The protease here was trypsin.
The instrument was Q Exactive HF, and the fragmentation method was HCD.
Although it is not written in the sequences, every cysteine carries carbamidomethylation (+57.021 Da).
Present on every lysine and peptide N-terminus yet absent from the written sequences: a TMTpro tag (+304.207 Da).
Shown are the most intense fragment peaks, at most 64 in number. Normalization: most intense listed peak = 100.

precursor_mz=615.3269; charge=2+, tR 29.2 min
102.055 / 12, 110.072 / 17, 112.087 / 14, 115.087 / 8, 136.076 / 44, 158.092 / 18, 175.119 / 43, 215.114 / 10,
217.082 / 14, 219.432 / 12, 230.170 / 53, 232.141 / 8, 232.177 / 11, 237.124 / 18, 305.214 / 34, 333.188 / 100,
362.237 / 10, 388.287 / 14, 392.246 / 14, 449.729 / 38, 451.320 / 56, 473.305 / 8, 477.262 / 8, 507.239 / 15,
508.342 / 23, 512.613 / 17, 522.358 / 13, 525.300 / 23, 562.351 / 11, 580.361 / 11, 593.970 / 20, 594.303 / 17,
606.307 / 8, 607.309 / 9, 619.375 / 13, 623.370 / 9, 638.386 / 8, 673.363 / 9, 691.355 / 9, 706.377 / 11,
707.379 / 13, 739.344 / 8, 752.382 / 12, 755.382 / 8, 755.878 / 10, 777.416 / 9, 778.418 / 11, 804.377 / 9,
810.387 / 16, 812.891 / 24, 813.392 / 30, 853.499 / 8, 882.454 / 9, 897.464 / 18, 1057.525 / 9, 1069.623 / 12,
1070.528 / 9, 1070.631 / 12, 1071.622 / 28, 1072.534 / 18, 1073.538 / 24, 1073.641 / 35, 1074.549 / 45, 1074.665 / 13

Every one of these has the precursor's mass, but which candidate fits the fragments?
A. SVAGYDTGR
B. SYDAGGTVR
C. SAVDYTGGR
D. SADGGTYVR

Answer: A
Totals of matched b and y ions: 8 for A, 2 for B, 4 for C and 2 for D.

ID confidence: high
Peak identities:
ion	m/z
immonium R-NH3	112.087
immonium Y	136.076
y1-NH3+	158.092
y1+	175.119
y2-NH3+	215.114
y2+	232.141
tag ion	305.214
y3+	333.188
b1+	392.246
b2-H2O+	473.305
b3+	562.351
b4+	619.375
y7+	739.344
b6+	897.464